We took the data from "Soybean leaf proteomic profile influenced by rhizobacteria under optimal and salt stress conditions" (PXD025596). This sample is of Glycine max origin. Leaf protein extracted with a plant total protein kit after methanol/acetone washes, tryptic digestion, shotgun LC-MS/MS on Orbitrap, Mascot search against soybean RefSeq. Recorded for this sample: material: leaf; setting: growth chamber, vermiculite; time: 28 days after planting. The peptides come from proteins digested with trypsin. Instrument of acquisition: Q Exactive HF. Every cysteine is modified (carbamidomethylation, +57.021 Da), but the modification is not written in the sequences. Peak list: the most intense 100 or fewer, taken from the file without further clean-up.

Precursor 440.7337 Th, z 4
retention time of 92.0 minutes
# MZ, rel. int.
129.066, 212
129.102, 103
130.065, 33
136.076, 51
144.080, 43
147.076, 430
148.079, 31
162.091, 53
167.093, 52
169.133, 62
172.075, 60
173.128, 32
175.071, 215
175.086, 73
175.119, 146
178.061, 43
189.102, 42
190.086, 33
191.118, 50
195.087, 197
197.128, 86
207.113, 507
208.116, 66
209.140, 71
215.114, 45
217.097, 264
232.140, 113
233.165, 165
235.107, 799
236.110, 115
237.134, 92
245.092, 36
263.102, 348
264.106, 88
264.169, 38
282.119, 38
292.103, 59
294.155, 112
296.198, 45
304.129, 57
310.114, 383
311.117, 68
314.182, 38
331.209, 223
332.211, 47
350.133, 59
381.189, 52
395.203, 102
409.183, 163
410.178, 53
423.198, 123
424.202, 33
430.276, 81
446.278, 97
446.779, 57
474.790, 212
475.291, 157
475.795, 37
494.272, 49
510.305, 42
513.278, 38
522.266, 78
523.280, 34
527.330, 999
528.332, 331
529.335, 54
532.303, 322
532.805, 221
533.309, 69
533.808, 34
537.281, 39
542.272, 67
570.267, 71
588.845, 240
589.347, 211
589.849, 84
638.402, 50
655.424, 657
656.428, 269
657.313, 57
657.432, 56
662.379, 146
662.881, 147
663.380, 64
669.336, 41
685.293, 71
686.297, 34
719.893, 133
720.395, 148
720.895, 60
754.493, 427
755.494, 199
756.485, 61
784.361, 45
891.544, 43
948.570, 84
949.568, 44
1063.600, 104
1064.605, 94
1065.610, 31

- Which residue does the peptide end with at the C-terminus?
  It is arginine (R).

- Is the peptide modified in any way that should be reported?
  None to report.

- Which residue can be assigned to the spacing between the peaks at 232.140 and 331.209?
  Gap: 99.069 | Match: valine (V) | Residue mass: 99.068

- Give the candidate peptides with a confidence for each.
  - SSFDFIDGHVKPVVGR	0.99

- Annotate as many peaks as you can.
  - 147.076: a2
- 148.079: a2 iso1
- 167.093: int GH-28
- 169.133: int PV-28
- 175.071: b2
- 175.119: y1
- 195.087: int GH
- 197.128: int PV
- 207.113: int SF-28
- 208.116: int SF-28 iso1
- 209.140: int HV-28
- 215.114: y2-17
- 217.097: int SF-18
- 232.140: y2
- 235.107: int SF
- 236.110: int SF iso1
- 237.134: int HV
- 263.102: int FD
- 264.106: int FD iso1
- 264.169: y5^2
- 294.155: int GHV
- 296.198: int PVV
- 304.129: b3-18
- 310.114: int DGH
- 311.117: int DGH iso1
- 314.182: y3-17
- 331.209: y3
- 332.211: y3 iso1
- 350.133: int SFD
- 409.183: int DGHV
- 423.198: int IDGH
- 424.202: int IDGH iso1
- 430.276: y4
- 446.278: y8^2
- 446.779: y8^2 iso1
- 474.790: y9^2
- 475.291: y9^2 iso1
- 475.795: y9^2 iso2
- 510.305: y5-17
- 527.330: y5
- 528.332: y5 iso1
- 529.335: y5 iso2
- 532.303: y10^2
- 532.805: y10^2 iso1
- 533.309: y10^2 iso2
- 533.808: y10^2 iso3
- 588.845: y11^2
- 589.347: y11^2 iso1
- 589.849: y11^2 iso2
- 638.402: y6-17
- 655.424: y6
- 656.428: y6 iso1
- 657.313: b12-17^2
- 657.432: y6 iso2
- 662.379: y12^2
- 662.881: y12^2 iso1
- 663.380: y12^2 iso2
- 719.893: y13^2
- 720.395: y13^2 iso1
- 720.895: y13^2 iso2
- 754.493: y7
- 755.494: y7 iso1
- 891.544: y8
- 948.570: y9
- 949.568: y9 iso1
- 1063.600: y10
- 1064.605: y10 iso1
- 1065.610: y10 iso2

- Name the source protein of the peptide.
  Granule-bound starch synthase 1, chloroplastic/amyloplastic (LOC100817424, I1MKC8), residues 294 to 309; number of other genes with the same peptide: 1.